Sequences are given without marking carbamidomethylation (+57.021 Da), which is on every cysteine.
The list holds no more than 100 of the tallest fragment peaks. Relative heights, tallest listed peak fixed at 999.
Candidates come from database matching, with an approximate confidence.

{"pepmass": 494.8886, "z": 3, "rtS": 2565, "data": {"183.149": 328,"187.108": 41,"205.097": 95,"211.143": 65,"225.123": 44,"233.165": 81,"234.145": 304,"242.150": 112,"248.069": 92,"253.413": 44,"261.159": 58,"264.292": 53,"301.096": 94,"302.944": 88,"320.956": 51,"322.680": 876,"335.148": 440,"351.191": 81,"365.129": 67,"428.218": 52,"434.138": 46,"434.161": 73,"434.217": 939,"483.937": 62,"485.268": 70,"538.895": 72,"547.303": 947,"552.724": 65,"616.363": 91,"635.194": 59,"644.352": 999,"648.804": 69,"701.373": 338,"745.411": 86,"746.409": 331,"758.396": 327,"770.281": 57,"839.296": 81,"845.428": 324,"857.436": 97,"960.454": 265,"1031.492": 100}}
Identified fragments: {"y2": 335.148, "y3": 434.217, "y4": 547.303, "y5": 644.352, "y5^2": 322.680, "y6": 701.373, "y6^2": 351.191, "y7": 758.396, "y8": 845.428, "y9": 960.454, "y10": 1031.492, "b2": 205.097, "b3": 365.129, "b9": 839.296, "PL-CO internal": 183.149, "PL internal": 211.143, "CS internal": 248.069}
Best candidate: GFCSADSGGPLVCR
Assignment confidence: 0.99
Modified residues: only the fixed ones
Chemical formula: C60H95N19O21S2
Theoretical neutral mass: 1481.6391 Da
Mass error: +3.3 ppm
Intensity explained: 74%
Bonds covered: 11 of 13
Protein match: Serine protease 57 (PRSS57, Q6UWY2)
Order not fixed by the main ion series: G1-F2, C13-R14

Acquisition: Species sampled: Homo sapiens. Recorded for this sample: material: exosomes (extracellular vesicles) from AML blasts; clinical group: acute myeloid leukemia; method: LC-MS/MS, Q Exactive. The protease used was trypsin. Precursors were fragmented using HCD.